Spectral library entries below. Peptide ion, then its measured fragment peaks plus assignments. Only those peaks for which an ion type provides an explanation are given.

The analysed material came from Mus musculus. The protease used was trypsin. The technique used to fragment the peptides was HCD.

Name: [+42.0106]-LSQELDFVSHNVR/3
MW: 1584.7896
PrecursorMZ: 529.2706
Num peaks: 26
110.072 10 Imm-H
120.081 46 Imm-F
128.107 100 a1
175.119 18 y1
215.139 21 a2
216.099 16 int SQ
225.123 18 b2-H2O
243.132 10 b2
258.109 9 int QE
306.665 9 y5++
345.140 10 int SQE
388.230 10 y3
429.731 10 y7++
487.244 9 y8++
525.289 15 y4
543.786 9 y9++
608.312 10 y10++
612.320 56 y5
663.333 8 y11-H2O++
663.828 20 y11-NH3++
711.391 23 y6
715.855 7 y12++
858.458 17 y7
973.482 23 y8
1086.568 11 y9
1215.613 7 y10
ID confidence: probable, 85%

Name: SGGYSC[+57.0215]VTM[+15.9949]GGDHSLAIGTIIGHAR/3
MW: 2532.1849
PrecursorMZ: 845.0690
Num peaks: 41
175.119 8 y1
202.082 27 b3
246.155 7 y2
248.070 7 int SC[+57.0215]
337.150 51 a4
347.136 8 b4-H2O
365.145 16 b4
383.216 6 y3
424.182 7 a5
434.167 9 b5-H2O
440.236 32 y4
452.177 13 b5
553.320 35 y5
594.196 7 b6-H2O
612.204 6 b6
666.404 16 y6
673.390 9 y13++
683.281 5 a7
711.273 7 b7
767.454 18 y7
787.922 22 y16++
798.823 7 b16++
824.474 100 y8
829.444 8 y17-CH4SO++
861.442 22 y17++
879.965 27 y18-CH4SO++
902.958 12 y18-H2O++
911.965 70 y18++
929.502 15 y19-CH4SO++
937.558 45 y9
952.994 6 y19-NH3++
961.507 37 y19++
1008.596 46 y10
1032.511 8 y20-H2O++
1041.515 43 y20++
1053.031 33 y21-CH4SO++
1076.028 13 y21-H2O++
1085.032 75 y21++
1121.682 17 y11
1166.565 5 y22++
1208.712 19 y12
ID confidence: secure, 99%

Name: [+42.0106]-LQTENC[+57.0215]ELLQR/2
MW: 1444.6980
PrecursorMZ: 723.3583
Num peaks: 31
101.071 9 Imm-Q
102.056 6 Imm-E
128.107 100 a1
175.119 34 y1
213.087 5 int TE-H2O
215.138 10 int EL-CO
225.123 15 int EL-H2O
231.098 4 int TE
242.151 5 int LQ
243.134 7 int EL
256.165 12 a2
266.149 24 b2-H2O
284.160 47 b2
303.177 27 y2
367.197 7 b3-H2O
385.208 6 b3
416.262 26 y3
529.347 18 y4
628.294 7 b5
636.804 8 y10-H2O++
658.390 15 y5
714.851 9 precursor-NH3++
818.419 20 y6
915.431 5 y7-NH3
932.464 42 y7
1044.484 4 y8-NH3
1061.504 31 y8
1145.537 9 y9-NH3
1162.551 94 y9
1273.583 12 y10-NH3
1290.625 8 y10
ID confidence: probable, 85%